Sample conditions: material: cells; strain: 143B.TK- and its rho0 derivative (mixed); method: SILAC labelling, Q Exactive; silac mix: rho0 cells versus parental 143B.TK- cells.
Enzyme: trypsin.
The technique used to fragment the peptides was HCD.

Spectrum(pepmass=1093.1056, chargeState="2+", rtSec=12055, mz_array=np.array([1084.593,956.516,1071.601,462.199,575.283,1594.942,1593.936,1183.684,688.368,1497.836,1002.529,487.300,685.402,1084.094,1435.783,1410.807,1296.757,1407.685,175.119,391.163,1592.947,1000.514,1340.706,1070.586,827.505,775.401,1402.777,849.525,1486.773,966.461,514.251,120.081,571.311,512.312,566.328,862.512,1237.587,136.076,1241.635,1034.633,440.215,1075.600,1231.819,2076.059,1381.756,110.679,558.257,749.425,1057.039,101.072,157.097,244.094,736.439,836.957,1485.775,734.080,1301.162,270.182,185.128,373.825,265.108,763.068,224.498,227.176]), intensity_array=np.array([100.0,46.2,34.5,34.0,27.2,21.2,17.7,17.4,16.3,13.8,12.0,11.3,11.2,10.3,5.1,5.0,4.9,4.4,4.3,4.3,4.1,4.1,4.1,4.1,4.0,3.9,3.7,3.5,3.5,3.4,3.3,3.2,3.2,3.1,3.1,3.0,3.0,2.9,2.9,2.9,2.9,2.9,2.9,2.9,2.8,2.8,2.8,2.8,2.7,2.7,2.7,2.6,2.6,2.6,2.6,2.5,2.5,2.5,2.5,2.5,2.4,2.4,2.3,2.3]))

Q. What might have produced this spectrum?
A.
1) (carb)-AFEALLSNIVKPVASDIQAR - 99%

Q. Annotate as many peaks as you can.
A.
mz,ion
956.52,y9
462.20,b4
575.28,b5
1183.68,y11
688.37,b6
1497.84,y14
1002.53,b9
487.30,y4
1084.09,precursor-H2O^2+
1410.81,y13
1296.76,y12
175.12,y1
391.16,b3
775.40,b7
120.08,imm. F
862.51,y16^2+
749.43,y14^2+
101.07,imm. Q
185.13,internal-AL
227.18,internal-LL

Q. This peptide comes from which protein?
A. Fibronectin type-III domain-containing protein 3A (FNDC3A, Q9Y2H6), residues 261 to 280.

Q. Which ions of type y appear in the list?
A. y1, y4, y9, y11, y12, y13, y14 and y16.

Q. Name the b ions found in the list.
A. b3, b4, b5, b6, b7 and b9.